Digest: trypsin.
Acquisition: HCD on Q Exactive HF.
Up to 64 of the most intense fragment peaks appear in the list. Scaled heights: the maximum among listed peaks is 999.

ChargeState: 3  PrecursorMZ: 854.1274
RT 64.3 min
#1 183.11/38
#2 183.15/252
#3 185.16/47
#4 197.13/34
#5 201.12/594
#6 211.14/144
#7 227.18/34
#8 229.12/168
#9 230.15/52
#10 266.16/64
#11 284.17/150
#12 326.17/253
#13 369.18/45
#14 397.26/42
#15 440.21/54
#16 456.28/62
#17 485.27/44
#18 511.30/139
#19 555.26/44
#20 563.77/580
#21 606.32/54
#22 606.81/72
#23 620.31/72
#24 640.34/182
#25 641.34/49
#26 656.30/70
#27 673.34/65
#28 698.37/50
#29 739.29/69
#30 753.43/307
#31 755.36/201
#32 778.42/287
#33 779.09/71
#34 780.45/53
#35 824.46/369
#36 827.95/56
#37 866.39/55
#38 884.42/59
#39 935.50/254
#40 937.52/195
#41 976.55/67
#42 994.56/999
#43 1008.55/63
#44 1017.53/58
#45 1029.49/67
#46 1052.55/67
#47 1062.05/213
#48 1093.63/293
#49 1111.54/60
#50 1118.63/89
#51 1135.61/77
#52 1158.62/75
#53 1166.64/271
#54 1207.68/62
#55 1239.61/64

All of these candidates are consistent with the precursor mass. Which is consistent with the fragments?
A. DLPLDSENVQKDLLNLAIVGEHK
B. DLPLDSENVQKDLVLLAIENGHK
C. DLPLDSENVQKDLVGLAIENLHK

The answer is C. Count the b and y ions that match: 10 for A, 10 for B and 15 for C.

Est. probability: 99%
Marked peaks: y9 at 994.56; a2 at 201.12; y7 at 824.46; y6 at 753.43; y10 at 1093.63; y21(2+) at 1166.64; b3 at 326.17; internal LP-CO at 183.15; y5 at 640.34; b2 at 229.12; y2 at 284.17; internal LP at 211.14; y4 at 511.30; b11(2+) at 620.31; y9-H2O at 976.55; y19-H2O(2+) at 1052.55; b11 at 1239.61; y2-H2O at 266.16; internal KDLV at 456.28; b10 at 1111.54; b8 at 884.42; b8-H2O at 866.39; y14-H2O(2+) at 780.45; internal QKDL at 485.27; y3 at 397.26